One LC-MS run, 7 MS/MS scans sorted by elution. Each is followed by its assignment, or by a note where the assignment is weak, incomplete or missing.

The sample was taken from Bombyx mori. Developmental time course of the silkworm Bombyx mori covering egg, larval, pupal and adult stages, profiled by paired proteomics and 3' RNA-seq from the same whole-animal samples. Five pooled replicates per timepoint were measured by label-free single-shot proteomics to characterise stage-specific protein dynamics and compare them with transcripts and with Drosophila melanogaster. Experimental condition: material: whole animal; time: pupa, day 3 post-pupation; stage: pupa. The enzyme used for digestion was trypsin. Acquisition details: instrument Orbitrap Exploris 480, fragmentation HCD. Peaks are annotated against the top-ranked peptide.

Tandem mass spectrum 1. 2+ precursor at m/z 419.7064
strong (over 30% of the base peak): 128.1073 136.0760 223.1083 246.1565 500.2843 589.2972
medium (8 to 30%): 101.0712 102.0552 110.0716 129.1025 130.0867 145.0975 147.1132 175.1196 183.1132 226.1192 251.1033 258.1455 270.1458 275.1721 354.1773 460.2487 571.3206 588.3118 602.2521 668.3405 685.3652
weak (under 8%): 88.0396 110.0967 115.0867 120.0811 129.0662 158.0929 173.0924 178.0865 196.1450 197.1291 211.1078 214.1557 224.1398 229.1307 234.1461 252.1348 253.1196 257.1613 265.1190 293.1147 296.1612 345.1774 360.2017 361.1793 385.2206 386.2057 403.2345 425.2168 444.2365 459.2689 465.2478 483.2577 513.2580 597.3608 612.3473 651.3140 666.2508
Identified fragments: 175.1196 is y1 | 246.1565 is y2 | 360.2017 is y3 | 459.2689 is y4 | 588.3118 is y5 | 251.1033 is b2 | 158.0929 is y1-NH3 | 229.1307 is y2-NH3 | 223.1083 is a2 | 102.0552 is immonium E | 136.0760 is immonium Y
Rank 1: SYEVNAR (confidence 99%)
Calculated monoisotopic mass: 837.3981 Da; Precursor mass error: +0.2 ppm; Matched intensity: 33%; Residues the ladder does not order: S1-Y2

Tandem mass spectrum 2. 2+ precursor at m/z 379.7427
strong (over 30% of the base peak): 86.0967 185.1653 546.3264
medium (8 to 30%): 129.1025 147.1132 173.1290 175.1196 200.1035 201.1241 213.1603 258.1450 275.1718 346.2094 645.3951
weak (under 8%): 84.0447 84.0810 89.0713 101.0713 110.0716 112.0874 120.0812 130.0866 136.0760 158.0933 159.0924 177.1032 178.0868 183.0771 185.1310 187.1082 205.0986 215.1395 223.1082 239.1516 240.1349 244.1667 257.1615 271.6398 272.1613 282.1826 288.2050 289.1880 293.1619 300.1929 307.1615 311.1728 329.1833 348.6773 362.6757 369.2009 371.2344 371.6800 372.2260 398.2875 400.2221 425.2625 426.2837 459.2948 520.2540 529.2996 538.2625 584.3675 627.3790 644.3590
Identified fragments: 147.1132 is y1 | 275.1718 is y2 | 346.2094 is y3 | 459.2948 is y4 | 546.3264 is y5 | 645.3951 is y6 | 213.1603 is b2 | 300.1929 is b3 | 129.1025 is y1-H2O | 130.0866 is y1-NH3 | 257.1615 is y2-H2O | 258.1450 is y2-NH3 | 329.1833 is y3-NH3 | 529.2996 is y5-NH3 | 627.3790 is y6-H2O | 282.1826 is b3-H2O | 185.1653 is a2 | 371.2344 is prec-NH3++ | 173.1290 is internal SI-CO | 185.1310 is internal IA | 187.1082 is internal VS | 200.1035 is internal AQ | 201.1241 is internal SI | 272.1613 is internal SIA | 400.2221 is internal SIAQ | 84.0447 is immonium Q-NH3 | 84.0810 is immonium K-NH3 | 86.0967 is immonium L/I | 101.0713 is immonium Q
Rank 1: LVSIAQK (confidence 99%)
Calculated monoisotopic mass: 757.4698 Da; Precursor mass error: +1.4 ppm; Matched intensity: 82%; Residues the ladder does not order: none

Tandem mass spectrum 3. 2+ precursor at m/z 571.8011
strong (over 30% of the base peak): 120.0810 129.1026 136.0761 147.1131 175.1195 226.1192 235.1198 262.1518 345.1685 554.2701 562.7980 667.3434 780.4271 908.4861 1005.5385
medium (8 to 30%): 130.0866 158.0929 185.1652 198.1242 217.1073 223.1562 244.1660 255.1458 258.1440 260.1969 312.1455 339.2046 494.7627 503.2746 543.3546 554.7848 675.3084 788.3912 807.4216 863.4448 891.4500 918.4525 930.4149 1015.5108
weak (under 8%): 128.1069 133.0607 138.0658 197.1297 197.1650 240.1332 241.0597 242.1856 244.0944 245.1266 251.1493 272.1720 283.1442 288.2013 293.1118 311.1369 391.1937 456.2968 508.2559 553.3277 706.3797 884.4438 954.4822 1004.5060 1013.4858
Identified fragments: 175.1195 is y1 | 262.1518 is y2 | 391.1937 is y3 | 667.3434 is y5 | 780.4271 is y6 | 908.4861 is y7 | 1005.5385 is y8 | 503.2746 is y8++ | 235.1198 is b2 | 158.0929 is y1-NH3 | 245.1266 is y2-NH3 | 494.7627 is y8-NH3++ | 217.1073 is b2-H2O | 345.1685 is b3-H2O | 863.4448 is b7-H2O | 562.7980 is prec-H2O++ | 198.1242 is internal PQ-CO | 226.1192 is internal PQ | 293.1118 is internal YE | 339.2046 is internal PQL | 136.0761 is immonium Y
Rank 1: HPQLLYESR (confidence 99%)
Calculated monoisotopic mass: 1141.5880 Da; Precursor mass error: -0.3 ppm; Matched intensity: 58%; Species: Bombyx mori; Residues the ladder does not order: L5-Y6

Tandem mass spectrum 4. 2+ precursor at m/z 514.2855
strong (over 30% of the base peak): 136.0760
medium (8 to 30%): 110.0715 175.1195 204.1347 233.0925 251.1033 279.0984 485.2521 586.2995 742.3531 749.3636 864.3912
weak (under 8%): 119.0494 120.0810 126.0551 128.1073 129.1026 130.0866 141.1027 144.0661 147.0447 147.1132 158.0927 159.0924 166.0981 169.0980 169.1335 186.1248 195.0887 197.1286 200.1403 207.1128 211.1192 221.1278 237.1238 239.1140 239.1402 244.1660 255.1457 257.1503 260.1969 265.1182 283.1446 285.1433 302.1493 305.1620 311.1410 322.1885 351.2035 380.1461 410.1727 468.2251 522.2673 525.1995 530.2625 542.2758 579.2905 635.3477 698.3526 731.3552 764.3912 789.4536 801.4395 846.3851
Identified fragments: 147.1132 is y1 | 260.1969 is y2 | 789.4536 is y7 | 239.1140 is b2 | 129.1026 is y1-H2O | 130.0866 is y1-NH3 | 211.1192 is a2 | 110.0715 is immonium H | 120.0810 is immonium F
Rank 1: HTPGFLDLK (confidence 50%); alternatively LINTTYFR (confidence 10%); alternatively none of these (confidence 40%)

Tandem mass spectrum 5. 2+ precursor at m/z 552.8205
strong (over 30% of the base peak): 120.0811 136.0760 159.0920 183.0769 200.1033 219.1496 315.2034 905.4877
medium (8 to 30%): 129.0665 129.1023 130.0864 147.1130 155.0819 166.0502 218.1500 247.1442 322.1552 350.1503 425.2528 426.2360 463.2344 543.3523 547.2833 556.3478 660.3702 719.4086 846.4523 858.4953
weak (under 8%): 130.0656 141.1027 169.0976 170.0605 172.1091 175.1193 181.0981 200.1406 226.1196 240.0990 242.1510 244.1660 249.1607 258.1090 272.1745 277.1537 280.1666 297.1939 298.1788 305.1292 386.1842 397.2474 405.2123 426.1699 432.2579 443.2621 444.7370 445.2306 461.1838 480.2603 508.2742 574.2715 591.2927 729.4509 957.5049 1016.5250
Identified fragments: 147.1130 is y1 | 543.3523 is y5 | 729.4509 is y7 | 858.4953 is y8 | 247.1442 is b2 | 129.1023 is y1-H2O | 130.0864 is y1-NH3 | 219.1496 is a2 | 120.0811 is immonium F
Rank 1: FVESVPTVVK (confidence 90%)
Calculated monoisotopic mass: 1103.6227 Da; Precursor mass error: +3.4 ppm; Matched intensity: 21%; Species: Bombyx mori; Residues the ladder does not order: F1-V2, S4-V5, P6-V9
Probably co-isolated: AQWYLQPAK/2 at m/z 552.80, with 200.1033 is b2 | 218.1500 is y2 | 315.2034 is y3 | 386.1842 is b3 | 443.2621 is y4 | 556.3478 is y5 | 719.4086 is y6 | 905.4877 is y7

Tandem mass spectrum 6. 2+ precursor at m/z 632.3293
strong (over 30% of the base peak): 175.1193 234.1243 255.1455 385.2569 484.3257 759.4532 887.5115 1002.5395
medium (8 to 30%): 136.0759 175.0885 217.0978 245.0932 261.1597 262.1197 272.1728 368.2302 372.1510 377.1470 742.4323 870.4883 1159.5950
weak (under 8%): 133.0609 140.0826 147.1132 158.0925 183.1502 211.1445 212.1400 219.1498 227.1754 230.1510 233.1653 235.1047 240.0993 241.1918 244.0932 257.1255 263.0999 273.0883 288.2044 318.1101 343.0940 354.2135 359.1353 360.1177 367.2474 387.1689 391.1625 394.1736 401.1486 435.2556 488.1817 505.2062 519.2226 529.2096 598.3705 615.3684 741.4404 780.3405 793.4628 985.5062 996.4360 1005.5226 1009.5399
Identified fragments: 175.1193 is y1 | 288.2044 is y2 | 385.2569 is y3 | 484.3257 is y4 | 759.4532 is y6 | 887.5115 is y7 | 1002.5395 is y8 | 262.1197 is b2 | 377.1470 is b3 | 505.2062 is b4 | 780.3405 is b6 | 158.0925 is y1-NH3 | 367.2474 is y3-H2O | 368.2302 is y3-NH3 | 742.4323 is y6-NH3 | 870.4883 is y7-NH3 | 985.5062 is y8-NH3 | 245.0932 is b2-NH3 | 359.1353 is b3-H2O | 360.1177 is b3-NH3 | 488.1817 is b4-NH3 | 234.1243 is a2 | 183.1502 is internal PL-CO | 211.1445 is internal PL | 244.0932 is internal DQ | 257.1255 is internal QQ | 372.1510 is internal DQQ | 391.1625 is internal FDQ | 519.2226 is internal FDQQ
Rank 1: NFDQQFVPLR (confidence 99%)
Calculated monoisotopic mass: 1262.6408 Da; Precursor mass error: +2.6 ppm; Matched intensity: 70%; Species: Bombyx mori; Residues the ladder does not order: N1-F2, Q5-F6

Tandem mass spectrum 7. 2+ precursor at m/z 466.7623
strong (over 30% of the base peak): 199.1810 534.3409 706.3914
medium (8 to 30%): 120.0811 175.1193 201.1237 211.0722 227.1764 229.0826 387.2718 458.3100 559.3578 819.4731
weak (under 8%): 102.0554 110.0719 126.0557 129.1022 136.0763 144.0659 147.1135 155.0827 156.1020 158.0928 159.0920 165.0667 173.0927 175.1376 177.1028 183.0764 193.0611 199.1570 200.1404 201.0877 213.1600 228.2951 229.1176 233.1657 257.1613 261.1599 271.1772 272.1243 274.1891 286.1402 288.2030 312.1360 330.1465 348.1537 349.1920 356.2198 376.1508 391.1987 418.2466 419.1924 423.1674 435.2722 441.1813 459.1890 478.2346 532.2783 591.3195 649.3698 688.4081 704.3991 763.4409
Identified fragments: 147.1135 is y1 | 349.1920 is y3 | 478.2346 is y4 | 591.3195 is y5 | 704.3991 is y6 | 229.1176 is b2 | 129.1022 is y1-H2O | 200.1404 is y2-H2O | 201.1237 is a2 | 102.0554 is immonium E
Rank 1: DILLEMAK (confidence 90%)
Calculated monoisotopic mass: 931.5049 Da; Precursor mass error: +5.6 ppm; Matched intensity: 8%; Residues the ladder does not order: D1-I2, M6-A7
Probably co-isolated: IIGDVFIR/2 at m/z 466.78, with 175.1193 is y1 | 227.1764 is b2 | 288.2030 is y2 | 435.2722 is y3 | 534.3409 is y4 | 649.3698 is y5 | 706.3914 is y6 | 819.4731 is y7